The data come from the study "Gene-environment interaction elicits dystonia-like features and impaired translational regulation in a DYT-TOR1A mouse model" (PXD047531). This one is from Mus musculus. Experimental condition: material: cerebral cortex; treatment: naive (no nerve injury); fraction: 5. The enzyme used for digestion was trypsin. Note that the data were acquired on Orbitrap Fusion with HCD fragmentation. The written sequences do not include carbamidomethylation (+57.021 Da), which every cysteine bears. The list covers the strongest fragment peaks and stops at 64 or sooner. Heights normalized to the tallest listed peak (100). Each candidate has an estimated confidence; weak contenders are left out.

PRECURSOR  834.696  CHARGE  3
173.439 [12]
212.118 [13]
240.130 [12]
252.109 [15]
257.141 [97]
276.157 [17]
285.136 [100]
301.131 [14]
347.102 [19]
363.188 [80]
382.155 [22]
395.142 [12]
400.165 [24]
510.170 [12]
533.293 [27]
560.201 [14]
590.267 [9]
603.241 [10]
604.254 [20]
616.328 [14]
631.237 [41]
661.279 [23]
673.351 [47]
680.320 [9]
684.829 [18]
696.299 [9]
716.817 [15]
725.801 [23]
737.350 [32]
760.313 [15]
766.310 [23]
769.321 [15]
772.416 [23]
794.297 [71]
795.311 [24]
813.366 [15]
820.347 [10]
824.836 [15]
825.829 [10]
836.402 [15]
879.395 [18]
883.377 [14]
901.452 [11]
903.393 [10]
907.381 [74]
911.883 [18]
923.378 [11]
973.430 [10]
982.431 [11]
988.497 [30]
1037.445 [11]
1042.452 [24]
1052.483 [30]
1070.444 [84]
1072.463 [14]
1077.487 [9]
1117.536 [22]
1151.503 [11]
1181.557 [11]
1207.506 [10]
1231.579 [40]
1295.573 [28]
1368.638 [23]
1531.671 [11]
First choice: HFDCAYLYHNESEVGM[Oxidation]GISEK (0.99)
Modified residues: oxidation on M16 | Formula: C108H156N28O37S2 | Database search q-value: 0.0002 | From protein: 1,5-anhydro-D-fructose reductase (Akr1e2, Q9DCT1) | Position in protein: 33-53 | Protein's organism: Mus musculus | Observed mass: 2501.066 Da
Peaks accounted for:
252.11: int(HN)
257.14: a2
276.16: y2
285.14: b2
301.13: int(YH)
347.10: int(DCA)
363.19: y3
382.16: b3-H2O
395.14: int(CAY)
400.17: b3
510.17: int(DCAY)
533.29: y5
560.20: b4
603.24: a5
604.25: b9++
631.24: b5
661.28: b10++
673.35: y7-CH4SO
680.32: y6
684.83: y13-CH4SO++
716.82: y13++
725.80: b11++
737.35: y7
760.31: b12-H2O++
769.32: b12++
794.30: b6
813.37: precursor-CH4SO+++
824.84: b13-H2O++
836.40: y8
883.38: b14++
907.38: b7
911.88: b15++
988.50: y10-CH4SO
1042.45: a8
1052.48: y10
1070.44: b8
1117.54: y11-CH4SO
1181.56: y11
1207.51: b9
1231.58: y12-CH4SO
1295.57: y12
1368.64: y13-CH4SO